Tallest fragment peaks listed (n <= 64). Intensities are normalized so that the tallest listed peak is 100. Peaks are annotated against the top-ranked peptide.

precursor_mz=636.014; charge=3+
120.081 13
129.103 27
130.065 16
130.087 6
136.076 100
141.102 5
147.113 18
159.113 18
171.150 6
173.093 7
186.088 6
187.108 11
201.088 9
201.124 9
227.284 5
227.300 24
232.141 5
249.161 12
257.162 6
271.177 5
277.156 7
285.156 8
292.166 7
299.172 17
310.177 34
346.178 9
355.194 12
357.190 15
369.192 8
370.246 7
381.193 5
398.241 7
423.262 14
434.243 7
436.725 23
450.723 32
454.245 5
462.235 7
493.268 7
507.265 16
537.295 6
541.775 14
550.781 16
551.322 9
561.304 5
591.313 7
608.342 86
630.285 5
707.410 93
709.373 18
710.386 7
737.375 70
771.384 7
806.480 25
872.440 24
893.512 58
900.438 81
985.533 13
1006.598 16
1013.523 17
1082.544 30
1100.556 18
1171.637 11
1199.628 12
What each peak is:
mz,ion
147.11,y1+ +K
310.18,y2+ +Y
423.26,y3+ +L
551.32,y5+ +GA
608.34,y6+ +G
707.41,y7+ +V
806.48,y8+ +V
893.51,y9+ +S
1006.60,y10+ +L
201.09,b2+ +AE
357.19,b3+ +R
454.25,b4+ +P
737.38,b6+ +PW
369.19,b6++
900.44,b7+ +Y
450.72,b7++
1013.52,b8+ +L
507.27,b8++
1100.56,b9+ +S
550.78,b9++
1199.63,b10+ +V
129.10,y1-H2O+
130.09,y1-NH3+
292.17,y2-H2O+
591.31,y6-NH3+
1082.54,b9-H2O+
541.78,b9-H2O++
173.09,a2+
872.44,a7+
985.53,a8+
1171.64,a10+
159.11,internal SV-CO
186.09,internal GGA
187.11,internal SV
201.12,internal LS
249.16,internal YL-CO
277.16,internal YL
285.16,internal VGGA
299.17,internal GGAL
381.19,internal PPW
537.30,internal RPPW
136.08,immonium Y
Proposed sequence: AERPPWYLSVVGGALYK
Confidence: very strong
PTMs: none
Formula: C91H136N22O23
Theoretical neutral mass: 1905.0149 Da
Share of listed intensity explained: 83%
Bond coverage: 13 of 16
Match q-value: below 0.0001
Observed mass: 1905.020 Da
Order not shown by the fragments: A1-E2, P5-W6, G13-A14

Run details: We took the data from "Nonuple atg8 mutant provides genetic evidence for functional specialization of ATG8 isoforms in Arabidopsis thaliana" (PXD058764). Source organism: Arabidopsis thaliana. The sample: strain: Col-0; material: seedlings, 7-day-old; extract: streptavidin pull-down of biotinylated proteins, on-bead trypsin digest. Digestion enzyme: trypsin. Measured on Orbitrap Exploris 480 (HCD).